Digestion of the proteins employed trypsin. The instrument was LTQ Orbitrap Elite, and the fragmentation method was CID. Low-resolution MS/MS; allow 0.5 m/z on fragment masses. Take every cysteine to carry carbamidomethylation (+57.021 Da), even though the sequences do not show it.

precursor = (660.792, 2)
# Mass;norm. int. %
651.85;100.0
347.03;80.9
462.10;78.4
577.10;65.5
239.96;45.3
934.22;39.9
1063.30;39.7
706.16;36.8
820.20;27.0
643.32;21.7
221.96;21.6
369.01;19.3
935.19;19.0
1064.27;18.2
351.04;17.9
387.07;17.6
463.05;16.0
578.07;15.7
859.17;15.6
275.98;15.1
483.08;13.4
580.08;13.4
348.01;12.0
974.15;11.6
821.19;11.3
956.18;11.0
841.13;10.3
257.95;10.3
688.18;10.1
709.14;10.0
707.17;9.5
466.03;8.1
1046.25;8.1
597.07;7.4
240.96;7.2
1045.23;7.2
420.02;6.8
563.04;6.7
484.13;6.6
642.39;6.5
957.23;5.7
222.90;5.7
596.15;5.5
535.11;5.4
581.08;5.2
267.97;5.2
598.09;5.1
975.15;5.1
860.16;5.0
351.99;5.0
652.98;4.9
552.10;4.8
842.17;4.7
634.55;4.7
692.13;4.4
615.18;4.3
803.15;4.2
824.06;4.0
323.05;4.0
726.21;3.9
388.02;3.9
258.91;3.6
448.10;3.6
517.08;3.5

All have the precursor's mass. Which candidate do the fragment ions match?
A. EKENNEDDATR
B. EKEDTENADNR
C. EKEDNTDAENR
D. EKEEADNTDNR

EKENNEDDATR, option A.

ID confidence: almost certain
What each peak is: 239.96 [b2-H2O] | 257.95 [b2] | 275.98 [y2] | 347.03 [y3] | 369.01 [b3-H2O] | 387.07 [b3] | 388.02 [b3 isotope] | 462.10 [y4] | 463.05 [y4 isotope] | 483.08 [b4-H2O] | 577.10 [y5] | 578.07 [y5 isotope] | 596.15 [y10 2+] | 597.07 [b5-H2O] | 615.18 [b5] | 651.85 [p-H2O 2+] | 688.18 [y6-H2O] | 706.16 [y6] | 707.17 [y6 isotope] | 726.21 [b6-H2O] | 803.15 [y7-NH3] | 820.20 [y7] | 821.19 [y7 isotope] | 841.13 [b7-H2O] | 859.17 [b7] | 860.16 [b7 isotope] | 934.22 [y8] | 935.19 [y8 isotope] | 956.18 [b8-H2O] | 974.15 [b8] | 975.15 [b8 isotope] | 1046.25 [y9-NH3] | 1063.30 [y9] | 1064.27 [y9 isotope]